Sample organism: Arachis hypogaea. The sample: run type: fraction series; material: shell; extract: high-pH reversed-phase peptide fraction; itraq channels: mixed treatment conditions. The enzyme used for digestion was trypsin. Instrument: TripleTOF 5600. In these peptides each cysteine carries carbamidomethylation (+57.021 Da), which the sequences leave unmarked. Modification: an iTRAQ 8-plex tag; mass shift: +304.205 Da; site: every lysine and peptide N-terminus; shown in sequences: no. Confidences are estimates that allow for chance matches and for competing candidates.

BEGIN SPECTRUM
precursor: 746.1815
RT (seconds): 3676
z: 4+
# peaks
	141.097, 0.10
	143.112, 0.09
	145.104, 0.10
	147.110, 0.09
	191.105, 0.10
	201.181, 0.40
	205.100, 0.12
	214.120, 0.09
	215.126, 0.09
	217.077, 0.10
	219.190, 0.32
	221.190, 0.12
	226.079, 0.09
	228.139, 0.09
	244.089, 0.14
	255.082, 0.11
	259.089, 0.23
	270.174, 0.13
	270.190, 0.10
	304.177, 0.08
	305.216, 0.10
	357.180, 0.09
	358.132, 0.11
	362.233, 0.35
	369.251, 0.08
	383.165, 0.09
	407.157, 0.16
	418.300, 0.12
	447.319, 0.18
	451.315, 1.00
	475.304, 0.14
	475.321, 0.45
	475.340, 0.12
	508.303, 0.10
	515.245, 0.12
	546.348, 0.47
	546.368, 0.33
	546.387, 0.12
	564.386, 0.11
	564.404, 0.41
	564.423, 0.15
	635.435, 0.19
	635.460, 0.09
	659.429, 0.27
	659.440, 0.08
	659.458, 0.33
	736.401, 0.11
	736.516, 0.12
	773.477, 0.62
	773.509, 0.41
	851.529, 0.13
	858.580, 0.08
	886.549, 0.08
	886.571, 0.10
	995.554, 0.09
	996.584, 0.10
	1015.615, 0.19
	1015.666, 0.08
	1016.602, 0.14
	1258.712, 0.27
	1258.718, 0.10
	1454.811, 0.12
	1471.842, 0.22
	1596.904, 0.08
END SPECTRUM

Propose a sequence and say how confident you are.
  GIALNLENENVGIVVFGSDTAIK (near certain, 99%)

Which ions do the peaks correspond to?
int. NLE: 357.180
b1: 362.233
int. VGIV: 369.251
int. FGSD: 407.157
a2: 447.319
y1: 451.315
b2: 475.321
b3: 546.348
y2: 564.404
y3: 635.435
b4: 659.440
b5: 773.477
y5: 851.529
b6: 886.571
y7: 995.554
b7: 1015.615
b9: 1258.712

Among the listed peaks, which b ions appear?
b1, b2, b3, b4, b5, b6, b7 and b9.